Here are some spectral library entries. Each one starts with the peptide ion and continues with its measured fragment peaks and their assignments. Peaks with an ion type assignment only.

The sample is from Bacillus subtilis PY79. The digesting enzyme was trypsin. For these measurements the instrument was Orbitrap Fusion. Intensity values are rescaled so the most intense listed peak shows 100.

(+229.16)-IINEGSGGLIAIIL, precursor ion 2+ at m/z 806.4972
185.129 ... 2 internal-IA
202.083 ... 2 internal-GSG
227.176 ... 2 y2-H2O
230.171 ... 13 intact tag
245.187 ... 2 y2
343.256 ... 6 b1
456.341 ... 6 b2
570.384 ... 6 b3
699.428 ... 8 b4
738.438 ... 2 b5-H2O
756.449 ... 7 b5
825.471 ... 3 b6-H2O
843.482 ... 5 b6
900.501 ... 3 b7
939.520 ... 4 b8-H2O
957.524 ... 100 b8
1042.613 ... 11 y11
1070.608 ... 78 b9
1183.693 ... 11 b10
1254.730 ... 11 b11
Estimated confidence: near certain